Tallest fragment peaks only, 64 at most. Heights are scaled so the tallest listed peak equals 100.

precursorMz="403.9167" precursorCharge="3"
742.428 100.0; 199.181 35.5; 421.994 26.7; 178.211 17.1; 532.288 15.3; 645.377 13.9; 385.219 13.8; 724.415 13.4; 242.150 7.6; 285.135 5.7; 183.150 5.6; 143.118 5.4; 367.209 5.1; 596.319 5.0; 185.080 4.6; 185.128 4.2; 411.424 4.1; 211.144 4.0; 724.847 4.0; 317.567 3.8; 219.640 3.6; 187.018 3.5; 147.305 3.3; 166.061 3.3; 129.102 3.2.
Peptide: LLAGLPLFHTK
Posterior probability: 0.90
Modified residues: none
Elemental formula: C59H96N14O13
Calculated mass: 1208.7281 Da
Precursor error: +0.1 ppm
Intensity explained: 75%
Bonds covered: 4 of 10
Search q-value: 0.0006
Observed mass: 1208.728 Da
Fragment assignments: y3 at 385.219, y4 at 532.288, y5 at 645.377, y6 at 742.428, y1-H2O at 129.102, y3-H2O at 367.209, y6-H2O at 724.415, a2 at 199.181, int LP-CO at 183.150, int LA at 185.128, int LP at 211.144, int LAG at 242.150, int FH at 285.135, int PLFHT at 596.319

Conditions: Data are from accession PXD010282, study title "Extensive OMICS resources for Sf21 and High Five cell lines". The study covers Spodoptera frugiperda and Trichoplusia ni. The sample: strain: High Five; material: cells; extract: tryptic peptides, high pH reversed-phase prefractionated; method: MaxQuant Andromeda peak list, HCD FTMS. Digestion enzyme: trypsin. Multiply charged fragments may be listed at their singly charged m/z, since the data were charge-deconvoluted.